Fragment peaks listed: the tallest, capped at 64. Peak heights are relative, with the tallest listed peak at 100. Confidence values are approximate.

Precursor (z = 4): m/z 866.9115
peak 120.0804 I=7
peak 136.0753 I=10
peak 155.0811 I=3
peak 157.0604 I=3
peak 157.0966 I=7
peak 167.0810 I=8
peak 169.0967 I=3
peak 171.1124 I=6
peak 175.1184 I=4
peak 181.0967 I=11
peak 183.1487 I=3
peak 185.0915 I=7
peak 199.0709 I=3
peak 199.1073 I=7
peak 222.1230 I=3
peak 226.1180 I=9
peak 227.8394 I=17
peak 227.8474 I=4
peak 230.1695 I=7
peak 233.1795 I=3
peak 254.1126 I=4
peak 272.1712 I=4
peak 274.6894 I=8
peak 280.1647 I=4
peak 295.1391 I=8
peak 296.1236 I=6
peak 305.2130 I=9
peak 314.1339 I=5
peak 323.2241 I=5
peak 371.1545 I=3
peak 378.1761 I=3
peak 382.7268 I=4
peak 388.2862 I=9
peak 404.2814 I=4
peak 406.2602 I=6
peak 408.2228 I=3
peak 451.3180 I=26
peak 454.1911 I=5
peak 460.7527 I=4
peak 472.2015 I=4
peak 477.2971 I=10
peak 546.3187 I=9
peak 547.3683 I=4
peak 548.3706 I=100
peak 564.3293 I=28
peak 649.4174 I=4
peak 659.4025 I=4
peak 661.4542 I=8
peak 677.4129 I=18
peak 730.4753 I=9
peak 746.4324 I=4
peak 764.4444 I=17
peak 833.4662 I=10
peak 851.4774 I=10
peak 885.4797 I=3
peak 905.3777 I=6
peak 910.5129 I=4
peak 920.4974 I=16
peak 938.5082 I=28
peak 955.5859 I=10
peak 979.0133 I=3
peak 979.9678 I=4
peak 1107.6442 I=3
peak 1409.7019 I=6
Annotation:
mz,ion
451.3180,y1 +K[TMTpro]
548.3706,y2 +P
274.6894,y2++
661.4542,y3 +L
406.2602,b1 +[TMTpro]-T
477.2971,b2 +A
564.3293,b3 +S
677.4129,b4 +I
764.4444,b5 +S
851.4774,b6 +S
938.5082,b7 +S
1409.7019,b12
730.4753,y4-H3PO4
955.5859,y6-H3PO4
546.3187,b3-H2O
659.4025,b4-H2O
746.4324,b5-H2O
833.4662,b6-H2O
920.4974,b7-H2O
649.4174,a4
910.5129,a7
157.0966,VG internal
167.0810,SP-H2O internal
171.1124,TP-CO internal
181.0967,TP-H2O internal
185.0915,SP internal
199.1073,TP internal
226.1180,PQ internal
296.1236,PSE-H2O internal
314.1339,PSE internal
371.1545,PSEG internal
472.2015,PSEGT internal
136.0753,imm. Y
305.2130,whole tag
Assignment: [TMTpro]-TASISSSPSEGTPTVGSYGC[Carbamidomethyl]T[Phospho]PQS[Phospho]LPK[TMTpro] (0.55) / [TMTpro]-TASISSSPSEGTPTVGS[Phospho]YGC[Carbamidomethyl]TPQS[Phospho]LPK[TMTpro] (0.20) / [TMTpro]-TASISSSPSEGTPT[Phospho]VGSYGC[Carbamidomethyl]TPQS[Phospho]LPK[TMTpro] (0.10) / [TMTpro]-TASISSSPSEGTPTVGSY[Phospho]GC[Carbamidomethyl]TPQS[Phospho]LPK[TMTpro] (0.05)
Same sequence; the site is what is uncertain.

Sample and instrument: Species of origin: Homo sapiens. Conditions of this sample: method: TMTpro 18-plex, Orbitrap HCD MS2. Protease used: trypsin. The spectra were recorded with HCD fragmentation.